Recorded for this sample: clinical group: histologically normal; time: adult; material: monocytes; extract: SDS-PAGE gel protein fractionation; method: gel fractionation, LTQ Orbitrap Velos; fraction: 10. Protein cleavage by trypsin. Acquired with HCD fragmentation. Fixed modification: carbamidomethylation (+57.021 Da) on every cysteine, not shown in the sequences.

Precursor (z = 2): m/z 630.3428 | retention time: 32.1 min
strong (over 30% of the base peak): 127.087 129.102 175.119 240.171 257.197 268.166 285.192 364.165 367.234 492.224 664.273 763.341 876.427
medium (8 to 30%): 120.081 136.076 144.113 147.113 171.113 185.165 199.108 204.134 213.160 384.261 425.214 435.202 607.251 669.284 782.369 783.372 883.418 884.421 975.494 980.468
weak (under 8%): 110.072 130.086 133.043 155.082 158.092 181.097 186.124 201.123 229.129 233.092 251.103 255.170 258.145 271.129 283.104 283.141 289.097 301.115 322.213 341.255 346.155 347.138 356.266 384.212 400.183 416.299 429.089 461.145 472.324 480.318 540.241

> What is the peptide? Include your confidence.
(carb)-KLVIVGDGACGK
Certainty: 0.99

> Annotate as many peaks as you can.
y1-H2O 129.102 | y1-NH3 130.086 | imm. C(cam) 133.043 | a1 144.113 | y1 147.113 | int(LV-CO) 185.165 | y2-H2O 186.124 | y2 204.134 | int(LV) 213.160 | a2 257.197 | b2-NH3 268.166 | b2 285.192 | int(GAC) 289.097 | int(GDGA) 301.115 | y3-H2O 346.155 | y3-NH3 347.138 | a3 356.266 | y3 364.165 | b3-NH3 367.234 | b3 384.261 | y4 435.202 | b4-NH3 480.318 | y5 492.224 | y6 607.251 | y7 664.273 | y8 763.341 | y9 876.427 | y10 975.494

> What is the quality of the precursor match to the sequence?
The error is +0.5 ppm, given a calculated m/z of 630.3425.